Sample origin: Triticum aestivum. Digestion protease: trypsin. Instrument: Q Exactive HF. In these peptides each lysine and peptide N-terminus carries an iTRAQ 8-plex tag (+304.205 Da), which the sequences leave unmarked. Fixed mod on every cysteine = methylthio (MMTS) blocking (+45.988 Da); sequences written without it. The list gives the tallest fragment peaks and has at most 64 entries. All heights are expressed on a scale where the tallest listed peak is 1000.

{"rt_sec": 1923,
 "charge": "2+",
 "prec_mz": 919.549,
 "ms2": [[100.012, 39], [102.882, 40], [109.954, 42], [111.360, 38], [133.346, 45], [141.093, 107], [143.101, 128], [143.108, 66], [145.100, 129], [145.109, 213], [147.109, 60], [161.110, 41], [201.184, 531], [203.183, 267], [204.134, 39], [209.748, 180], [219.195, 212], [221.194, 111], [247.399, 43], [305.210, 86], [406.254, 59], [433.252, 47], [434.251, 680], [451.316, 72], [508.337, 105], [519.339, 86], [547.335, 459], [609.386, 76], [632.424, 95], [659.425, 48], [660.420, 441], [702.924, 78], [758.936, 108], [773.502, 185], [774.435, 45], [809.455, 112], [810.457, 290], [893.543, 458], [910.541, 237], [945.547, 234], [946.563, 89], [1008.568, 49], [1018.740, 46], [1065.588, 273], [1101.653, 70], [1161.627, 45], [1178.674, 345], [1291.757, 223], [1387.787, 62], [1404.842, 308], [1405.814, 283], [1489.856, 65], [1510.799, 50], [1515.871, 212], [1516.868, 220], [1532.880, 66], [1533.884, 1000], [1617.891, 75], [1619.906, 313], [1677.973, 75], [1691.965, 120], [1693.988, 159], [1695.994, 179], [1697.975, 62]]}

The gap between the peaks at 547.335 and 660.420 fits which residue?
Taking the difference yields 113.085, in agreement with leucine or isoleucine (L/I), residue mass 113.084.

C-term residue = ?
Residue: lysine (K).

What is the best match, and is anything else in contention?
ELIIGDRQTGK
Conf.: 99%

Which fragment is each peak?
451.316 is y1, 508.337 is y2, 609.386 is y3, 893.543 is y5, 1008.568 is y6, 1065.588 is y7, 1178.674 is y8, 1291.757 is y9, 1404.842 is y10, 702.924 is y10^2+, 434.251 is b1, 547.335 is b2, 660.420 is b3, 773.502 is b4, 945.547 is b6, 1101.653 is b7, 1387.787 is b10, 406.254 is a1, 519.339 is a2, 632.424 is a3, 910.541 is p-H2O^2+, 305.210 is intact tag

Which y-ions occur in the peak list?
y1, y2, y3, y5, y6, y7, y8, y9 and y10.

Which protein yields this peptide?
ATP synthase subunit alpha, mitochondrial (ATPA, P12862), residues 167 to 177; the same sequence is also encoded elsewhere (other genes: 36).

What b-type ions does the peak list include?
b1, b2, b3, b4, b6, b7 and b10.

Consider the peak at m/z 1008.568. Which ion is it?
The m/z 1008.568 peak is y6, meaning the last 6 residues (DRQTGK), charge 1+.